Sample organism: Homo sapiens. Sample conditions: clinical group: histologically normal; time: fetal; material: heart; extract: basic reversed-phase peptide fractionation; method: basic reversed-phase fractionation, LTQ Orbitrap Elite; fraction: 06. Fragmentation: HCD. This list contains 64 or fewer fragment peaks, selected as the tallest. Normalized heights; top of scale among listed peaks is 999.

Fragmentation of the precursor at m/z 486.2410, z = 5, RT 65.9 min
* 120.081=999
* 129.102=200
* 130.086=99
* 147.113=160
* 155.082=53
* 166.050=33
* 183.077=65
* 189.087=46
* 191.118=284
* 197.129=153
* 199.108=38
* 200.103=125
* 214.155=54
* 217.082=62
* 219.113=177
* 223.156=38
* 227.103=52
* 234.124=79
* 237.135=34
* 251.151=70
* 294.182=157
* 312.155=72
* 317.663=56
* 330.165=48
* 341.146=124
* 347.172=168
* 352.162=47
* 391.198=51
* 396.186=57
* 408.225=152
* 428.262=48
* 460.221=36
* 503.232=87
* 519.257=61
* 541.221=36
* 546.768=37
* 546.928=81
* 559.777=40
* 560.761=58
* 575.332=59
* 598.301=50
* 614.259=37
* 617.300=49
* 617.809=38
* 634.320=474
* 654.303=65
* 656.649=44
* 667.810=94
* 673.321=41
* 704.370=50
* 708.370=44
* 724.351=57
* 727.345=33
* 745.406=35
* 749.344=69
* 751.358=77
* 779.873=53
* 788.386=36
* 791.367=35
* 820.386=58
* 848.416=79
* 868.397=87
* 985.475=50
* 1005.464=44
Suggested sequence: FAQLSELHC[+57.0215]DKLHVDPENFK, 99%
Modifications: carbamidomethylation on C9
Chemical formula: C108H163N29O33S
Calculated mass: 2426.1689 Da
Matched intensity: 71%
Observed mass: 2426.169 Da
Order taken from the database: F1-A2, S5-L7, C9-L12, P16-E17
Fragment ions:
120.081	Imm-F
129.102	y1-H2O
130.086	y1-NH3
147.113	y1
189.087	internal SE-CO
191.118	a2
199.108	internal PE-CO
200.103	internal AQ
217.082	internal SE
219.113	b2
223.156	internal LH-CO
227.103	internal PE
237.135	internal HV
251.151	internal LH
294.182	y2
312.155	internal VDP
317.663	y5²⁺
330.165	internal LSE
341.146	internal PEN
347.172	b3
352.162	internal HVD
391.198	y3-NH3
408.225	y3
519.257	y4-H2O
541.221	internal HC[+57.0215]DK
546.928	y13³⁺
617.300	y5-NH3
634.320	y5
656.649	y16³⁺
749.344	y6
751.358	y12²⁺
848.416	y7
985.475	y8